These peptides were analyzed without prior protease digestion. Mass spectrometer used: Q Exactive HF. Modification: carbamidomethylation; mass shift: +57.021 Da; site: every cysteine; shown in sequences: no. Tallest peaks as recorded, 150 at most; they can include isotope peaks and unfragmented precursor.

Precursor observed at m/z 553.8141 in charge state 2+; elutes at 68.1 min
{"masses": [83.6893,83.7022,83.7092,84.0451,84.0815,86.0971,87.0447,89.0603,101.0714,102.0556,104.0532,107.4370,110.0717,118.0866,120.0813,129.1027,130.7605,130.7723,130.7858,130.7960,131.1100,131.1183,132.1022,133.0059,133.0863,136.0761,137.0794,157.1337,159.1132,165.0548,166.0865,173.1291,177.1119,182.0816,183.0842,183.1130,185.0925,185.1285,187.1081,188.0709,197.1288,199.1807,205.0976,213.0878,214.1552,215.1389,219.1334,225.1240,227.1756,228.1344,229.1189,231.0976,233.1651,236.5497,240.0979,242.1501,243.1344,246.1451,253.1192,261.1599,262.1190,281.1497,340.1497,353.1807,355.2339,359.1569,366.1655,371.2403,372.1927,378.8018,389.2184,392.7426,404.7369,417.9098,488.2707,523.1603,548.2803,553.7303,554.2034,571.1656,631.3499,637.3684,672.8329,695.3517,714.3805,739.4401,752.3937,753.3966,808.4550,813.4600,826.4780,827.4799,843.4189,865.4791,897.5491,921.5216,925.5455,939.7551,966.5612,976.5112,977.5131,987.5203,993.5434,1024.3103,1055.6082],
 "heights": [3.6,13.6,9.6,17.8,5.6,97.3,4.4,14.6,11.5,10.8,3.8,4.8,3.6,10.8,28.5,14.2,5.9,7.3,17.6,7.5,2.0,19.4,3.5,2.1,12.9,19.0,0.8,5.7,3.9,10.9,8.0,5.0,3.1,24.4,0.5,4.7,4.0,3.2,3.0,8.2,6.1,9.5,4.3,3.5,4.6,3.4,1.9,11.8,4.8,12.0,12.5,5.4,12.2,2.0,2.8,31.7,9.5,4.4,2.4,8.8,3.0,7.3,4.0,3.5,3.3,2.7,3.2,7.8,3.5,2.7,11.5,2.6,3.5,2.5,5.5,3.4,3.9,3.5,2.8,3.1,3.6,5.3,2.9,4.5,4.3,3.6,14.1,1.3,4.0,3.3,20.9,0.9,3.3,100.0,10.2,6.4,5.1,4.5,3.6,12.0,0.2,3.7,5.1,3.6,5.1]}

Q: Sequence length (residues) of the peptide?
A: A total of 9 residues.

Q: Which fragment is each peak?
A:
- y1, 182.0816
- y2, 281.1497
- y5, 637.3684
- y6, 752.3937
- y7, 865.4791
- y8, 993.5434
- b2, 242.1501
- b3, 355.2339
- b6, 739.4401
- b7, 826.4780
- b8, 925.5455
- y8-NH3, 976.5112
- y8-H2O++, 488.2707
- b2-NH3, 225.1240
- b7-H2O++, 404.7369
- a2, 214.1552
- a8, 897.5491
- internal SV-CO, 159.1132
- internal SV, 187.1081
- internal LD, 229.1189
- imm Q-NH3, 84.0451
- imm L/I, 86.0971
- imm Q, 101.0714
- imm Y, 136.0761
- imm Y M+1, 137.0794
- y1 M+1, 183.0842
- y6 M+1, 753.3966
- b7 M+1, 827.4799
- y8-NH3 M+1, 977.5131

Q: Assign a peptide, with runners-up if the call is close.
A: LQLDRISVY [firm, 99%]

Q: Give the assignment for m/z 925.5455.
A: m/z 925.5455 represents b8, namely the first 8 residues (LQLDRISV), charge 1+.